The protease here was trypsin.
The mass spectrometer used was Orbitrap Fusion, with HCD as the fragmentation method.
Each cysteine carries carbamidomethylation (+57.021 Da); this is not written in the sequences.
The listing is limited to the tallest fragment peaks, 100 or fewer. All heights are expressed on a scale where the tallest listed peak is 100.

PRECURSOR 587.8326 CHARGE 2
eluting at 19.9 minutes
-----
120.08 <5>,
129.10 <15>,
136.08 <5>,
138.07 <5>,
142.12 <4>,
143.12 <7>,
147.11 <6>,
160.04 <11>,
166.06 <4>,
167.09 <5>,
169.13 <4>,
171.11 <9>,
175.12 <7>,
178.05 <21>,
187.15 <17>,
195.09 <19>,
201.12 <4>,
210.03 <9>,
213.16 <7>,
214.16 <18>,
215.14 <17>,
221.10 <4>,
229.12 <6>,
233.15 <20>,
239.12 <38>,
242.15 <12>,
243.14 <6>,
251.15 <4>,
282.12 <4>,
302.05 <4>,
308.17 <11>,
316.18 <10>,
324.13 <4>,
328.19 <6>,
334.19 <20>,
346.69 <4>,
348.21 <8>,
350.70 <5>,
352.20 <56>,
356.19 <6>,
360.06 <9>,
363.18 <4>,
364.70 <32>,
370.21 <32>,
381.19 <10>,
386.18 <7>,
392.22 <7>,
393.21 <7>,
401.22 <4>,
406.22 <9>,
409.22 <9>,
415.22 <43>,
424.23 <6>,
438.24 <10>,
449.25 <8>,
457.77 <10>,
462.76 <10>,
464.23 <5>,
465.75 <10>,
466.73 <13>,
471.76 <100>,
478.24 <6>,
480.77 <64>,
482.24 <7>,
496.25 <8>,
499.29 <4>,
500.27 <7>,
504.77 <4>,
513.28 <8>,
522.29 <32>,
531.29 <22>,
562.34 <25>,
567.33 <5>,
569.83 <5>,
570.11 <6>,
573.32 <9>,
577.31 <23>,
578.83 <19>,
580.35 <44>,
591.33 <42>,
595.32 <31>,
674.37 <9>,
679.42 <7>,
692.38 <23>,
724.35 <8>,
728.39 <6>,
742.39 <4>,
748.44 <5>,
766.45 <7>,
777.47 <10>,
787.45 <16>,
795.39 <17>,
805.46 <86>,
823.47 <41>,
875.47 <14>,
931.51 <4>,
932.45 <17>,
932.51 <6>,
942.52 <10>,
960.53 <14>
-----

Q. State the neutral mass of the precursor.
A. 1173.651 Da, i.e. (m/z − 1.00728) × 2.

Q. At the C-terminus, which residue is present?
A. Leucine or isoleucine, symbol L/I.

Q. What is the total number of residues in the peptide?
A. The peptide is 11 residues long.

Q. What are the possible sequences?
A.
- ITHGSVPLHTL (prob. 0.99)

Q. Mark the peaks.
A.
y2: 233.15
y3: 370.21
y5: 580.35
y6: 679.42
y7: 766.45
y8: 823.47
y9: 960.53
y9++: 480.77
y10++: 531.29
b2: 215.14
b3: 352.20
b4: 409.22
b5: 496.25
b6: 595.32
b7: 692.38
b7++: 346.69
b8: 805.46
b9: 942.52
b9++: 471.76
b10++: 522.29
y5-H2O: 562.34
y7-H2O: 748.44
b3-H2O: 334.19
b5-H2O: 478.24
b6-H2O: 577.31
b7-H2O: 674.37
b8-H2O: 787.45
b9-H2O++: 462.76
b10-H2O++: 513.28
a2: 187.15
a6: 567.33
a8: 777.47
precursor-H2O++: 578.83
int HG-CO: 167.09
int HG: 195.09
int TH-H2O: 221.10
int TH: 239.12
int LH: 251.15
int HGS: 282.12
int PLH: 348.21
int HGSV: 381.19
int PLHT: 449.25

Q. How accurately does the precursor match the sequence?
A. The theoretical value, m/z 587.8326, yields a relative error of 0.0 ppm.

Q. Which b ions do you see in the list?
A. b2, b3, b4, b5, b6, b7, b8, b9 and b10.